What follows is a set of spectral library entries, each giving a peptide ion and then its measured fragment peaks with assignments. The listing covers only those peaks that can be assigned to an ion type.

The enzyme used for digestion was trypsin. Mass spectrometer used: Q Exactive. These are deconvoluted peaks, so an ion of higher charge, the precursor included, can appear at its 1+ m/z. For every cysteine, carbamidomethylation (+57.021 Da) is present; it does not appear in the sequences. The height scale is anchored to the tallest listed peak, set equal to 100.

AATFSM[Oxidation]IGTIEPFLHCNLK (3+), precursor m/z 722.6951
102.05 6.5 (imm E)
104.05 3.7 (imm M)
110.07 13.2 (imm H)
115.09 18.9 (a2)
120.08 51.1 (imm F)
129.10 20.7 (y1-H2O)
130.09 8.4 (y1-NH3)
143.08 21.7 (b2)
143.12 3.3 (internal-IG-CO)
147.11 10.1 (y1)
159.08 4.7 (internal-GT)
171.11 4.8 (internal-IG)
173.09 6.0 (internal-AT)
187.14 10.0 (internal-TI-CO)
197.13 3.9 (internal-TI-H2O)
200.14 6.6 (internal-NL-CO)
207.11 3.5 (internal-FS-CO)
215.14 5.0 (internal-TI)
217.13 8.0 (internal-PF-CO)
221.13 26.4 (internal-TF-CO)
226.12 17.4 (b3-H2O)
228.13 3.6 (internal-NL)
235.07 15.9 (internal-SM[Oxidation])
235.11 6.0 (internal-FS)
243.13 5.4 (internal-IE)
244.13 14.9 (b3)
245.13 9.2 (internal-PF)
249.12 6.2 (internal-TF)
254.15 13.5 (internal-IGT-H2O)
272.16 6.8 (internal-IGT)
318.14 3.8 (internal-M[Oxidation]IG)
348.16 3.8 (internal-SM[Oxidation]I)
382.14 3.1 (internal-FSM[Oxidation])
534.27 13.6 (y4)
671.33 22.1 (y5)
784.41 10.2 (y6)
1028.53 100.0 (y8)
1139.56 13.7 (y9-H2O)
1157.57 7.5 (y9)
1270.65 3.6 (y10)
Estimated confidence: 0.99

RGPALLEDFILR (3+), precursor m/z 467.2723
102.06 14.6 (imm E)
112.09 2.8 (imm R-NH3)
120.08 36.5 (imm F)
157.11 5.3 (y1-H2O)
158.09 3.5 (y1-NH3)
175.12 32.6 (y1)
197.10 4.0 (b2-NH3)
199.18 4.7 (internal-LL-CO)
214.13 2.1 (b2)
215.14 6.0 (internal-LE-CO)
227.07 2.9 (internal-ED-H2O)
227.18 2.8 (internal-LL)
233.16 4.7 (internal-FI-CO)
235.11 8.5 (internal-DF-CO)
243.13 4.9 (internal-LE)
245.08 4.8 (internal-ED)
261.16 3.1 (internal-FI)
263.10 6.2 (internal-DF)
271.18 10.9 (y2-NH3)
288.20 20.8 (y2)
354.22 14.0 (a4)
358.16 1.9 (internal-LED)
365.19 3.1 (b4-NH3)
376.19 2.7 (internal-DFI)
382.22 48.4 (b4)
384.26 1.7 (y3-NH3)
392.15 4.1 (internal-EDF)
401.29 20.3 (y3)
495.30 100.0 (b5)
505.23 1.4 (internal-LEDF)
548.35 43.3 (y4)
580.39 19.6 (a6)
608.39 28.7 (b6)
663.38 37.4 (y5)
737.43 2.5 (b7)
774.41 13.0 (y6-H2O)
792.42 42.0 (y6)
852.45 10.2 (b8)
905.50 3.6 (y7)
Estimated confidence: 0.99

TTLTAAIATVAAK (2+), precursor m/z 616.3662
129.10 100.0 (y1-H2O)
130.09 99.0 (y1-NH3)
147.11 82.6 (y1)
175.11 40.2 (a2)
185.09 65.5 (b2-H2O)
201.12 55.4 (y2-NH3)
203.10 42.6 (b2)
289.19 23.2 (y3)
298.17 40.8 (b3-H2O)
489.30 21.3 (y5)
560.33 28.7 (y6)
673.42 43.6 (y7)
744.45 56.8 (y8)
815.49 47.8 (y9)
Estimated confidence: 0.99

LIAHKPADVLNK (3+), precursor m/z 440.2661
110.07 57.7 (imm H)
129.10 100.0 (y1-H2O)
130.09 27.8 (y1-NH3)
147.11 40.1 (y1)
199.18 98.1 (a2)
227.17 14.0 (b2)
244.13 9.7 (y2-NH3)
261.16 28.5 (y2)
374.24 11.7 (y3)
473.30 8.8 (y4)
511.29 7.9 (y9²⁺)
756.42 69.7 (y7)
884.50 18.9 (y8)
1092.60 14.1 (y10)
Estimated confidence: 0.99